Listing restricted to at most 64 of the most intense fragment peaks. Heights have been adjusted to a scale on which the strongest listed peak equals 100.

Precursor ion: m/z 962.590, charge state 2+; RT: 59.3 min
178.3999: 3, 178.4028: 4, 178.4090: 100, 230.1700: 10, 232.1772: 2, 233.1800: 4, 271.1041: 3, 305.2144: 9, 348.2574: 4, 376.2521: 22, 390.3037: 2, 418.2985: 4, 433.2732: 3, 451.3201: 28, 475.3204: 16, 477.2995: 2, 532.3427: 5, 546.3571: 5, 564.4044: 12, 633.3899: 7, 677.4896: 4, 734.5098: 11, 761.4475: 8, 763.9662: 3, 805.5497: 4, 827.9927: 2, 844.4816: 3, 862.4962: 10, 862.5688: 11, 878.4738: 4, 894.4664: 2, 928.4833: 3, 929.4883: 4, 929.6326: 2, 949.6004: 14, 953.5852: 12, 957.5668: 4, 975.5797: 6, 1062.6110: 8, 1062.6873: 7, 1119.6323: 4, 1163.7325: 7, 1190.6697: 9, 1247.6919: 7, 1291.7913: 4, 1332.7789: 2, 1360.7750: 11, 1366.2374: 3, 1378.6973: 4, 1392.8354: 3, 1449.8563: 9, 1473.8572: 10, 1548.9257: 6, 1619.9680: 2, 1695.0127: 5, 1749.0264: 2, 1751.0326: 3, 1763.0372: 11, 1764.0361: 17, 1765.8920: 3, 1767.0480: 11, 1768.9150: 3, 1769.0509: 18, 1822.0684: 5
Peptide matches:
1. [TMTpro]-AVGTQTLSGAGLLK[TMTpro] - 0.99
Mods: a TMTpro tag on the N-terminus and a TMTpro tag on K14
Calculated mass: 1923.1650 Da
Bond coverage: 13 of 13
Protein: Sorting nexin-1 (SNX1, Q13596)
Residues: 273-286
Species: Homo sapiens
Measured neutral mass: 1923.165 Da
Interpreted peaks: whole tag (305.2144); a1+ (348.2574); b1+ (376.2521); y1+ (451.3201); b2+ (475.3204); b3+ (532.3427); y2+ (564.4044); b4+ (633.3899); y3+ (677.4896); y4+ (734.5098); b5+ (761.4475); y5+ (805.5497); b6-H2O+ (844.4816); b6+ (862.4962); y6+ (862.5688); y7+ (949.6004); precursor-H2O++ (953.5852); b7-H2O+ (957.5668); b7+ (975.5797); b8+ (1062.6110); y8+ (1062.6873); b9+ (1119.6323); y9+ (1163.7325); b10+ (1190.6697); b11+ (1247.6919); y10+ (1291.7913); a12+ (1332.7789); b12+ (1360.7750); y11+ (1392.8354); y12+ (1449.8563); b13+ (1473.8572); y13+ (1548.9257)

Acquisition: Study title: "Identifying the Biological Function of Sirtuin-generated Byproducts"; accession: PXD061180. The sample under study is from Homo sapiens. Sample details: strain: HCT116; material: cell lysate; extract: soluble fraction after 48-58 °C heat gradient; multiplexed treatments: water control, O-acetyl-ADP-ribose, ADP-ribose, nicotinamide, NAD, AMP (1 mM each). Proteolytic enzyme: trypsin. The measurements used Orbitrap Fusion Lumos as the mass spectrometer and HCD for fragmentation.